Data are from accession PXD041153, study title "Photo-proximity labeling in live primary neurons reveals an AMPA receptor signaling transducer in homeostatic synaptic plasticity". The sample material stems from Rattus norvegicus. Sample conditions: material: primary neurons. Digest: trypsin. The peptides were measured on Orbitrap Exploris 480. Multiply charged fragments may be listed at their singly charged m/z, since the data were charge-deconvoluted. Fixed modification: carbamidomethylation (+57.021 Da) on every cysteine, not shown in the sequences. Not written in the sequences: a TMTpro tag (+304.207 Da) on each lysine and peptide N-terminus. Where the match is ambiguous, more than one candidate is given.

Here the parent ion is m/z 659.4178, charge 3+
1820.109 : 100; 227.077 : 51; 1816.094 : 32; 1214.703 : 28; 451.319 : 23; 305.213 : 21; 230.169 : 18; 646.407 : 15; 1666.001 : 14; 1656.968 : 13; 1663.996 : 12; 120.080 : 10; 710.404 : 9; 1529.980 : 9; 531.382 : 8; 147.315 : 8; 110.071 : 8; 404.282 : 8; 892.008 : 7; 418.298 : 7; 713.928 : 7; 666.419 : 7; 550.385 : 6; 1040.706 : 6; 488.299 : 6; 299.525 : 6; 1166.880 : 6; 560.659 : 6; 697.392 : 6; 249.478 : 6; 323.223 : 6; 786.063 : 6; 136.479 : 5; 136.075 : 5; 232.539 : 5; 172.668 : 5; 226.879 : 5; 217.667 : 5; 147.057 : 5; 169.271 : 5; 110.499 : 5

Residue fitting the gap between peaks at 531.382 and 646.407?
A difference of 115.025 is observed; it matches aspartate (D), residue mass 115.027.

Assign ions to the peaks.
b8 = 1214.703; y1 = 451.319; whole tag = 305.213; b3 = 646.407; b2 = 531.382; b1 = 418.298; b10++ = 713.928; y2 = 550.385

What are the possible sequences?
LLDTVRPDIVVK
Est. probability: 99%

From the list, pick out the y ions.
y1 and y2.

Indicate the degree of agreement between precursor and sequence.
The computed m/z is 659.4182; the error is therefore -0.6 ppm.

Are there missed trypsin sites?
The peptide contains none.